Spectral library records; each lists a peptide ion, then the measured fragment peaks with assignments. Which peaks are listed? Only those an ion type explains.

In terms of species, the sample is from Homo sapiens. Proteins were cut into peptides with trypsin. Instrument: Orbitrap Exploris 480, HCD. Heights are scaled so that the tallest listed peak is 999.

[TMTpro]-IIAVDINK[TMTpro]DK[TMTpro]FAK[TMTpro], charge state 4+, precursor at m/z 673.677
[451.319 999] "y1"
[305.214 733] "intact tag"
[418.297 662] "b1"
[120.081 616] "Imm-F"
[551.367 549] "y4(2+)"
[795.987 458] "b9(2+)"
[816.514 412] "b5"
[522.356 238] "y2"
[531.382 234] "b2"
[390.303 191] "a1"
[669.426 187] "y3"
[608.882 186] "y5(2+)"
[1101.729 183] "y4"
[602.418 140] "b3"
[701.487 120] "b4"
[721.109 119] "y11(3+)"
[738.477 108] "b8(2+)"
[626.066 99] "y8(3+)"
[1043.639 90] "b7"
[1216.750 84] "y5"
[1081.165 74] "y11(2+)"
[825.029 65] "y6(2+)"
How sure: 99%

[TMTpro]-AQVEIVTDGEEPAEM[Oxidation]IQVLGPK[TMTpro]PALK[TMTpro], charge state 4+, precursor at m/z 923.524
[732.420 999] "b4"
[845.503 753] "b5"
[659.938 694] "y7(2+)"
[732.493 635] "y4"
[944.572 540] "b6"
[451.319 437] "y1"
[716.480 390] "y8(2+)"
[631.427 316] "y6(2+)"
[603.378 271] "b3"
[504.309 229] "b2"
[1318.869 220] "y7"
[445.174 209] "internal PAEM[Oxidation]"
[305.214 208] "intact tag"
[1475.753 194] "b11"
[1045.620 179] "b7"
[1109.171 159] "y15(2+) M+1"
[766.014 158] "y9(2+)"
[830.042 158] "y10(2+)"
[298.139 142] "internal EPA"
[587.383 133] "internal GPK[TMTpro]"
[376.251 119] "b1"
[1077.169 117] "y15-CH4SO(2+) M+1"
[564.403 116] "y2"
[686.316 116] "internal PAEM[Oxidation]IQ"
[1431.950 115] "y8"
[1108.669 105] "y15(2+)"
[558.258 105] "internal PAEM[Oxidation]I"
[1262.852 98] "y6 M+1"
[169.097 97] "internal PA"
[1261.846 93] "y6"
[886.586 92] "y11(2+)"
[700.467 85] "internal LGPK[TMTpro]"
[821.532 80] "y10-NH3(2+)"
[403.145 70] "internal TDGE"
[1346.712 70] "b10"
[141.102 67] "internal PA-CO"
[302.098 62] "internal DGE"
[704.426 62] "a4"
[431.140 60] "internal DGEE"
[817.507 58] "a5"
[201.123 56] "internal VT"
[1027.609 55] "b7-H2O"
[1076.667 52] "y15-CH4SO(2+)"
[389.184 49] "internal M[Oxidation]IQ"
[530.361 48] "internal PK[TMTpro]"
[277.085 47] "internal EM[Oxidation]"
[228.134 41] "internal QV"
[155.081 41] "internal GP"
How sure: 99%

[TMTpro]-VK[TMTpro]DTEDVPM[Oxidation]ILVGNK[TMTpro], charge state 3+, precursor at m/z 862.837
[648.867 999] "b6(2+)"
[622.383 722] "y3"
[698.401 538] "b7(2+)"
[721.452 412] "y4"
[1296.728 408] "b6"
[451.319 342] "y1"
[1395.796 325] "b7"
[820.444 302] "b9(2+)"
[305.214 284] "intact tag"
[245.095 260] "internal PM[Oxidation]"
[834.537 234] "y5"
[1127.710 205] "y8-CH4SO"
[358.179 190] "internal PM[Oxidation]I"
[476.309 142] "b3(2+)"
[746.926 139] "b8(2+)"
[565.361 114] "y2"
[876.985 104] "b10(2+)"
[471.262 78] "internal PM[Oxidation]IL"
[947.620 78] "y6"
[404.282 67] "b1"
[1181.697 67] "b5"
[951.609 67] "b3"
[591.353 64] "b5(2+)"
[1191.706 62] "y8"
[933.529 58] "b11(2+)"
[1367.802 51] "a7"
[564.359 46] "y8-CH4SO(2+)"
[1226.781 41] "y9-CH4SO"
[596.357 41] "y8(2+)"
[376.286 40] "a1"
[1030.658 39] "y7-CH4SO"
[548.336 37] "y2-NH3"
[841.500 35] "parent-CH4SO(3+)"
How sure: 99%

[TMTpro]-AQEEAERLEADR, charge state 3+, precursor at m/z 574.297
[175.119 999] "y1"
[773.884 249] "b11(2+)"
[361.182 195] "y3"
[633.352 163] "b3"
[603.308 161] "y5"
[480.248 156] "y8(2+)"
[376.251 153] "b1"
[544.769 146] "y9(2+)"
[504.309 141] "b2"
[942.463 135] "y8-NH3"
[762.394 119] "b4"
[158.092 112] "y1-NH3"
[112.087 100] "Imm-R-NH3"
[871.425 95] "y7-NH3"
[680.854 93] "b9(2+)"
[1200.551 91] "y10-NH3"
[490.225 85] "y4"
[742.383 82] "y6-NH3"
[1071.505 79] "y9-NH3"
[380.208 77] "y6(2+)"
[305.214 68] "intact tag"
[1328.608 61] "y11-NH3"
[273.119 53] "y2-NH3"
[673.320 46] "y11(2+)"
[833.431 44] "b5"
[585.298 40] "y5-H2O"
[241.081 40] "internal EE-H2O"
[559.791 37] "b7(2+)"
[258.108 37] "internal QE"
[371.695 34] "y6-NH3(2+)"
[157.108 33] "y1-H2O"
[290.145 33] "y2"
[962.473 31] "b6"
[201.087 29] "internal EA"
[173.092 29] "internal EA-CO"
[348.256 26] "a1"
[472.214 25] "y4-H2O"
[344.155 24] "y3-NH3"
[616.329 21] "b8(2+)"
[759.411 21] "y6"
[183.076 20] "internal EA-H2O"
[259.092 20] "internal EE"
[605.357 20] "a3"
How sure: 99%

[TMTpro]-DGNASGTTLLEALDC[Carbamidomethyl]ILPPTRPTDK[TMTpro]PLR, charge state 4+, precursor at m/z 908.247
[1199.167 999] "y18(2+) M+1"
[1042.586 887] "y15(2+) M+1"
[817.556 784] "y4"
[1255.710 762] "y19(2+) M+1"
[791.472 716] "y11(2+)"
[1099.129 639] "y16(2+) M+1"
[984.571 634] "y14(2+)"
[1134.146 548] "y17(2+)"
[1198.666 536] "y18(2+)"
[1042.084 524] "y15(2+)"
[662.342 421] "b4"
[990.479 390] "b8-H2O"
[1098.627 382] "y16(2+)"
[1255.211 362] "y19(2+)"
[1008.490 346] "b8"
[749.373 318] "b5"
[848.014 311] "y12(2+)"
[1121.573 266] "b9"
[591.305 264] "b3"
[1312.254 262] "y20(2+) M+1"
[806.395 259] "b6"
[175.119 203] "y1"
[1190.161 198] "y18-NH3(2+)"
[1362.777 168] "y21(2+) M+1"
[782.960 163] "y11-NH3(2+)"
[409.282 154] "y4(2+)"
[305.214 149] "intact tag"
[1311.751 149] "y20(2+)"
[904.559 135] "y13(2+)"
[243.133 126] "internal LE"
[889.432 115] "b7-H2O"
[420.241 106] "b1"
[657.051 92] "y14(3+) M+1"
[1033.573 92] "y15-NH3(2+)"
[1189.663 91] "y18-H2O(2+)"
[215.139 85] "internal TL"
[1564.913 80] "y11-NH3"
[1103.563 75] "b9-H2O"
[187.144 73] "internal TL-CO"
[1234.656 70] "b10"
[756.435 67] "y17(3+)"
[1362.276 67] "y21(2+)"
[976.061 66] "y14-NH3(2+)"
[385.255 63] "y3"
[314.171 61] "internal LEA"
[731.365 56] "b5-H2O"
[1130.681 56] "y7"
[527.983 55] "y11(3+)"
[656.718 53] "y14(3+)"
[227.175 52] "internal LL"
[389.148 51] "internal LDC[Carbamidomethyl]"
[199.180 50] "internal LL-CO"
How sure: 99%

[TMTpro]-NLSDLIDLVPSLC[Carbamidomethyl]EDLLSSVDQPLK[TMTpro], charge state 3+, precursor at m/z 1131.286
[661.455 999] "y3"
[1287.746 926] "b9"
[1075.593 719] "b7"
[1188.677 582] "b8"
[451.319 490] "y1"
[734.398 450] "b4"
[847.482 428] "b5"
[702.275 415] "internal PSLC[Carbamidomethyl]ED"
[904.541 283] "y5"
[1177.673 276] "y8"
[960.567 212] "b6"
[772.489 195] "y4-NH3"
[1090.641 183] "y7"
[789.516 141] "y4"
[405.107 118] "internal C[Carbamidomethyl]ED"
[1003.607 106] "y6"
[305.214 100] "intact tag"
[419.256 97] "b1"
[564.401 91] "y2"
[518.189 88] "internal LC[Carbamidomethyl]ED"
[619.373 85] "b3"
[1290.753 81] "y9"
[771.503 76] "y4-H2O"
[532.340 76] "b2"
[1259.749 71] "a9"
[458.205 65] "internal PSLC[Carbamidomethyl]"
[201.123 64] "internal LS"
[229.118 64] "internal DL"
[587.247 54] "internal PSLC[Carbamidomethyl]E"
[244.092 51] "internal DQ"
[185.091 45] "internal PS"
[167.081 43] "internal PS-H2O"
[1058.570 42] "b7-NH3"
[290.080 37] "internal C[Carbamidomethyl]E"
[932.573 35] "a6"
[342.202 31] "internal DLI"
[274.121 30] "internal LC[Carbamidomethyl]"
[1269.736 27] "b9-H2O"
How sure: 99%